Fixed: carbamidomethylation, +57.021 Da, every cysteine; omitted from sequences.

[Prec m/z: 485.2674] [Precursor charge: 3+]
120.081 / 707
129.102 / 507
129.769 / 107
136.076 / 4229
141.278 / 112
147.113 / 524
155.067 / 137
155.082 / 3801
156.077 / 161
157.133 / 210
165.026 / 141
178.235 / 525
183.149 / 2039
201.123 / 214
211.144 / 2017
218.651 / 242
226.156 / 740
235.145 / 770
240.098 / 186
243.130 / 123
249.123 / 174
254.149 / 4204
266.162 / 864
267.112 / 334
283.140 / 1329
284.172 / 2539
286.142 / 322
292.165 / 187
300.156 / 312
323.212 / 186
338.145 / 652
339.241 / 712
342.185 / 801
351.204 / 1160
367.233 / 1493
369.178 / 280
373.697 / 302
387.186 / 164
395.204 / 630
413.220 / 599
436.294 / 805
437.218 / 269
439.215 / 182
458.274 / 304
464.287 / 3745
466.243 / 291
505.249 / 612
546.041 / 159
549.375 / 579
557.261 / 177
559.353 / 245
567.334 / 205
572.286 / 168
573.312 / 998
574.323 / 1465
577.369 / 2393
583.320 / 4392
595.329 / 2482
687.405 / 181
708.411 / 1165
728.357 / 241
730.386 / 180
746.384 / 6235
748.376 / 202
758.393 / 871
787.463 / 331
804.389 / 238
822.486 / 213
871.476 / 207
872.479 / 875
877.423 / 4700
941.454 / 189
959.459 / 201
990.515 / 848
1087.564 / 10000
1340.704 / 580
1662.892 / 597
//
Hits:
1. IPGVPIMYVAEHK - 99%
Chemical formula: C68H108N16O17S
Error: +0.3 ppm
Precursor neutral mass: 1452.780 Da
Interpreted peaks: 129.102 is y1-18, 136.076 is imm Y, 147.113 is y1, 155.082 is internal PG, 183.149 is a2, 211.144 is b2, 254.149 is internal PGV, 266.162 is y2-18, 284.172 is y2, 292.165 is y5^2+, 300.156 is internal VAE, 338.145 is internal AEH, 339.241 is a4, 342.185 is internal PIM, 351.204 is internal PGVP, 367.233 is b4, 373.697 is y6^2+, 395.204 is y3-18, 413.220 is y3, 436.294 is a5, 437.218 is internal VAEH, 439.215 is y7^2+, 464.287 is b5, 466.243 is y4-18, 505.249 is internal PIMY, 549.375 is a6, 577.369 is b6, 583.320 is y5, 595.329 is internal PGVPIM, 708.411 is b7, 746.384 is y6, 871.476 is b8, 877.423 is y7, 990.515 is y8, 1087.564 is y9, 1340.704 is y12

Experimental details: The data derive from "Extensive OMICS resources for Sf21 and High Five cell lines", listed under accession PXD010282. Organisms in this study: Spodoptera frugiperda and Trichoplusia ni. Sample details: strain: High Five; material: cells; extract: tryptic peptides, high pH reversed-phase prefractionated; method: MaxQuant Andromeda peak list, HCD FTMS. Proteolytic enzyme: trypsin. Note that fragments of known charge are reported as if singly charged.